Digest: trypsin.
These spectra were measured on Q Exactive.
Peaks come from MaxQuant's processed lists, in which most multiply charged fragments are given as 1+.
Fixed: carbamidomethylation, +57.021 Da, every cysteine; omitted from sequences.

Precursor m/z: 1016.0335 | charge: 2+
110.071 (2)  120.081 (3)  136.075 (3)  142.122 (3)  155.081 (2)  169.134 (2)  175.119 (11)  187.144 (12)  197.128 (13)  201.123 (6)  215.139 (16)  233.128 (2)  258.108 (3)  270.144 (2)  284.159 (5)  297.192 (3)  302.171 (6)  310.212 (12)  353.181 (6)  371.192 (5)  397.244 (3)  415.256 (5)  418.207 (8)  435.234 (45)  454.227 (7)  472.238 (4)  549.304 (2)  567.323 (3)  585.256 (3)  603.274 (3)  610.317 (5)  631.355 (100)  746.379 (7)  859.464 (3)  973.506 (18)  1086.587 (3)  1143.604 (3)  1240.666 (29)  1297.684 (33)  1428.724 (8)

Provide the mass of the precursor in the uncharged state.
With 1.00728 as the proton mass, (m/z − 1.00728) × 2 = 2030.052 Da.

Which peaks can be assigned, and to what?
m/z 175.119: y1
m/z 435.234: y3
m/z 631.355: y5
m/z 746.379: y6
m/z 859.464: y7
m/z 973.506: y8
m/z 1086.587: y9
m/z 1143.604: y10
m/z 1240.666: y11
m/z 1297.684: y12
m/z 1428.724: y13
m/z 215.139: b2
m/z 415.256: b4
m/z 418.207: y3-NH3
m/z 197.128: b2-H2O
m/z 310.212: b3-H2O
m/z 397.244: b4-H2O
m/z 187.144: a2
m/z 155.081: internal GP
m/z 201.123: internal LS
m/z 284.159: internal TLS-H2O
m/z 302.171: internal TLS
m/z 610.317: internal PGINLD
m/z 136.075: imm Y

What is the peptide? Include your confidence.
ITLSSTMGPGINLDPVPYR, 99%